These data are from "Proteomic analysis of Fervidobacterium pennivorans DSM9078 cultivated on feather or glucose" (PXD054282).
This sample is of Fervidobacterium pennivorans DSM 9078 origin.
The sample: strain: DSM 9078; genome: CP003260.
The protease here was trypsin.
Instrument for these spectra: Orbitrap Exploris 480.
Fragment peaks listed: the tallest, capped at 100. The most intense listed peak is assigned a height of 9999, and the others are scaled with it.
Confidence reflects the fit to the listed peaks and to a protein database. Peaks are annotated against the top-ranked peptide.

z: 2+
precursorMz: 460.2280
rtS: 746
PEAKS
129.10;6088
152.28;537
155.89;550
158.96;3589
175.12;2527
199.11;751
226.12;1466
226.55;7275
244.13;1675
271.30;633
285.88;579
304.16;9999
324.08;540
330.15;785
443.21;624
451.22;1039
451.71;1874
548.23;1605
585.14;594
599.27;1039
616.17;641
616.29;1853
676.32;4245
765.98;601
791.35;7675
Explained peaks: y1 (175.12), b2-H2O (226.12), b2 (244.13), y2 (304.16), y5-NH3++ (330.15), precursor-H2O++ (451.22), precursor-NH3++ (451.71), y4 (548.23), b5-NH3 (599.27), b5 (616.29), y5 (676.32), y6 (791.35)
Candidate sequences:
#1 KDKEDER (99%)
Modified residues: none | Monoisotopic mass: 918.4407 Da | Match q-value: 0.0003 | Species: Fervidobacterium pennivorans | Observed mass: 918.441 Da | Order taken from the database: E4-D5